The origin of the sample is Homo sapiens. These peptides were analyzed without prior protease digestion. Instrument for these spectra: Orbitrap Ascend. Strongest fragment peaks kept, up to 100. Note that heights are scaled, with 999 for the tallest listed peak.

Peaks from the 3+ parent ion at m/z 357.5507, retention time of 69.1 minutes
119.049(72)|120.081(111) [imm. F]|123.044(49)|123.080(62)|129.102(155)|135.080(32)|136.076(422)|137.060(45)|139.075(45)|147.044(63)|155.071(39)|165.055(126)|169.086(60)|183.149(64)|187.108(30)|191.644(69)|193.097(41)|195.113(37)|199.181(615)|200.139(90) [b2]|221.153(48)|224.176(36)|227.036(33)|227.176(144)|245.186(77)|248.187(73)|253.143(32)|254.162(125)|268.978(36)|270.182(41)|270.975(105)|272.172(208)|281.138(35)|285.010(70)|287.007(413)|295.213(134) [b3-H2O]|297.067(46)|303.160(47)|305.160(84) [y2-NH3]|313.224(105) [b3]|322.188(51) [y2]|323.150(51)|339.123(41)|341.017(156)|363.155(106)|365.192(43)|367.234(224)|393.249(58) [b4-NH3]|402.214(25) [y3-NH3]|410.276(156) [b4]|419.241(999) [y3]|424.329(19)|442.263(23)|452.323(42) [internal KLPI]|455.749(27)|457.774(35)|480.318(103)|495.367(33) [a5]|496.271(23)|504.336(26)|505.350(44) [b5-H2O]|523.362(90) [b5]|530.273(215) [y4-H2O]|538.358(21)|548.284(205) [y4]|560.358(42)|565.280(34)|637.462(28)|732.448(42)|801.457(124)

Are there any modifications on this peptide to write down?
None to report.

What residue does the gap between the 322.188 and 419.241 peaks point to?
The step is 97.053; proline (P) has residue mass 97.053 and matches it.

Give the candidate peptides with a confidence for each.
#1 AKLPIEPRF (99%)

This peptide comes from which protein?
ATP-dependent RNA helicase A (DHX9, Q08211), residues 856 to 864.